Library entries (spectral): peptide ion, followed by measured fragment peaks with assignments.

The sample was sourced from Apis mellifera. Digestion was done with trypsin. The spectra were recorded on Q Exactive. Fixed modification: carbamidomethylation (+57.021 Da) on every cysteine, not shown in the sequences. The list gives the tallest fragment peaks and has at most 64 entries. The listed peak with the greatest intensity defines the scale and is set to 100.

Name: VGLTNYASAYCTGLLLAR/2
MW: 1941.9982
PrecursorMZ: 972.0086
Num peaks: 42
110.072 4
111.174 2
126.055 2
129.103 10 a2
136.076 10 imm(Y)
138.055 3
139.805 2
147.113 2
159.092 10
171.113 3 int. GL
175.119 9 y1
214.119 14
215.140 3 int. LT
216.098 10 int. TN
228.133 3
246.155 3 y2
254.150 3
270.181 3 b3
272.168 5
278.113 3 int. NY
327.203 11
357.247 5
359.240 3 y3
450.235 4
472.328 4 y4
603.319 3
617.361 8
648.343 4 b6
743.475 7 y7
903.501 23 y8
1066.567 34 y9
1137.595 19 y10
1224.641 48 y11
1225.625 41
1295.683 100 y12
1297.669 5
1321.188 4
1458.732 24 y13
1572.780 15 y14
1606.738 5
1716.567 5
1940.564 5
Assignment confidence: near certain, 99%